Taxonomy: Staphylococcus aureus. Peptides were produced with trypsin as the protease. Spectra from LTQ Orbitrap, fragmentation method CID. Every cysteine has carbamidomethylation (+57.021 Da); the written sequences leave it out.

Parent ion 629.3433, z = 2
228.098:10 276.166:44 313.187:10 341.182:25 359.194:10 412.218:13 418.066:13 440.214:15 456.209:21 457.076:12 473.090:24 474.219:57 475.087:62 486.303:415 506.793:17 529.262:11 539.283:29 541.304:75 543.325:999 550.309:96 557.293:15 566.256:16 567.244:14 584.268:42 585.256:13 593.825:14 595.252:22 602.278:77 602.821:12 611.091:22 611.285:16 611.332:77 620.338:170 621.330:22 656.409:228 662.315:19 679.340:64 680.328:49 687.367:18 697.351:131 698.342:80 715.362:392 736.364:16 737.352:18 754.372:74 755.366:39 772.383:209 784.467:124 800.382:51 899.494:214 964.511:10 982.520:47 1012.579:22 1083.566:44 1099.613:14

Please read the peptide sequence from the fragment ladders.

Since the precursor at m/z 629.3433 has charge 2+, its neutral mass is 1256.672 Da.

For the y series, read from the C-terminus and start from water plus a proton (19.018):
y2 276.166: +257.148 = a gap, perhaps E + K, or R + T
y4 486.303: +210.137 = a gap, perhaps L/I + P
y5 543.325: +57.022 = G
y6 656.409: +113.084 = L/I
y7 784.467: +128.058 = Q
y8 899.494: +115.027 = D
y9 1012.579: +113.085 = L/I
y10 1099.613: +87.034 = S
Between the last y ion and the whole peptide (MH+): 158.07 = a gap, perhaps A + S, or G + T

With a proton (1.007) as the starting point, the b ladder from the N-terminus reads:
b? 359.194: +358.187 = an unread stretch
b? 474.219: +115.025 = D
b? 602.278: +128.059 = Q
b? 715.362: +113.084 = L/I
b? 772.383: +57.021 = G
b? 982.520: +210.137 = a gap, perhaps L/I + P
b? 1083.566: +101.046 = T
From: last b ion; to: whole peptide (MH+ - H2O); difference: 156.10 = R

What the steps support is (158.07 Da)SLDQLG(210.137 Da)TR; they leave the rest open. Any L could be I.

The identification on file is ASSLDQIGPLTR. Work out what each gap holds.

AS accounts for the 158.07 gap (calc. 158.069).
PL accounts for the 210.137 gap (calc. 210.137).
Its calculated mass is 1256.672 Da, and the precursor gives 1256.672.

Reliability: 99%
Peaks accounted for: 228.098: b3-H2O | 276.166: y2 | 341.182: b4-H2O | 359.194: b4 | 456.209: b5-H2O | 474.219: b5 | 486.303: y4 | 506.793: y9++ | 541.304: y10-H2O++ | 543.325: y5 | 550.309: y10++ | 584.268: b6-H2O | 585.256: b6-NH3 | 593.825: y11++ | 602.278: b6 | 620.338: precursor-H2O++ | 656.409: y6 | 687.367: a7 | 697.351: b7-H2O | 698.342: b7-NH3 | 715.362: b7 | 754.372: b8-H2O | 772.383: b8 | 784.467: y7 | 899.494: y8 | 964.511: b10-H2O | 982.520: b10 | 1012.579: y9 | 1083.566: b11 | 1099.613: y10